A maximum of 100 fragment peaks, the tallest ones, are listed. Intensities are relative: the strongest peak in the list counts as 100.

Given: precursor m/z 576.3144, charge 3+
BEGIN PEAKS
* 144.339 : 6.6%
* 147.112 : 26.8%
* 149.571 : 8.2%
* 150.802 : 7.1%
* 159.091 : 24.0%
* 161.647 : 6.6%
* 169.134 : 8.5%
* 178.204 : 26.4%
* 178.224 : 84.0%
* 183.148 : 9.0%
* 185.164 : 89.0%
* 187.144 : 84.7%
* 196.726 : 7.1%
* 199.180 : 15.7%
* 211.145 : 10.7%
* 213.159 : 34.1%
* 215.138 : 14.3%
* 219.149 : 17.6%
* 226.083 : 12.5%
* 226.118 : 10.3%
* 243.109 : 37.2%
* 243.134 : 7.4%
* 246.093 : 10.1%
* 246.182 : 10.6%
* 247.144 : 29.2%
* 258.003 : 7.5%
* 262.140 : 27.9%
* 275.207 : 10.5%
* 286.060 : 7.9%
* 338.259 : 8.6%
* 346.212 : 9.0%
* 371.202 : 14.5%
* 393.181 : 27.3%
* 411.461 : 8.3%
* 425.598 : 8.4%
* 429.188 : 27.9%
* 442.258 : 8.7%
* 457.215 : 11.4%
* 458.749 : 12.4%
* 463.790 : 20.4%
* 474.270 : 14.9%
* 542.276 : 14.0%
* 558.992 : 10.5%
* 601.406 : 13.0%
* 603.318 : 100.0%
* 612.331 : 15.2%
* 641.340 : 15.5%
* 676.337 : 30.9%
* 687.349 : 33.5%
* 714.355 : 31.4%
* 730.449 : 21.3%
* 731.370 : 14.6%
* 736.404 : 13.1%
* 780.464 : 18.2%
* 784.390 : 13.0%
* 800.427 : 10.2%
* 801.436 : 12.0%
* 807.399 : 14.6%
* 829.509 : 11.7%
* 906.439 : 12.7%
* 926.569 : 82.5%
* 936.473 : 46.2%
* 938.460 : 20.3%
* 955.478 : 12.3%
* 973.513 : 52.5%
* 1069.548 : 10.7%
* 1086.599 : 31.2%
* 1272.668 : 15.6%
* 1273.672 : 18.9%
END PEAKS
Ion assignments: 147.112 [y(1) +K]; 262.140 [y(2) +D]; 393.181 [y(3) +M]; 603.318 [y(5) +PL]; 731.370 [y(6) +Q]; 973.513 [y(7) +K[GG]]; 1086.599 [y(8) +I]; 1272.668 [y(9) +W]; 213.159 [b(2) +LV]; 641.340 [b(5) +NQW]; 714.355 [y(6)-NH3]; 736.404 [b(6)-H2O]; 185.164 [a(2)]; 429.188 [internal NQW]; 457.215 [internal PLMD]; 159.091 [immonium W]; 1273.672 [y(9) 13C]
Candidate: LVNQWIK[GG]QPLMDK
Estimated confidence: secure
Modifications: a diglycine remnant of ubiquitin on K7
Calculated monoisotopic mass: 1725.9236 Da
Mass error: -1.3 ppm
Intensity explained: 37%
Backbone bonds with an ion: 9 of 12
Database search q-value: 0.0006
Neutral mass: 1725.921 Da
Order taken from the database: L1-V2, N3-Q4, P9-L10

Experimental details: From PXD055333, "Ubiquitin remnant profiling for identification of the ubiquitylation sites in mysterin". Sample: Homo sapiens. The peptides result from digestion with trypsin. Fragmentation was carried out by HCD, with Orbitrap Fusion Lumos as the instrument.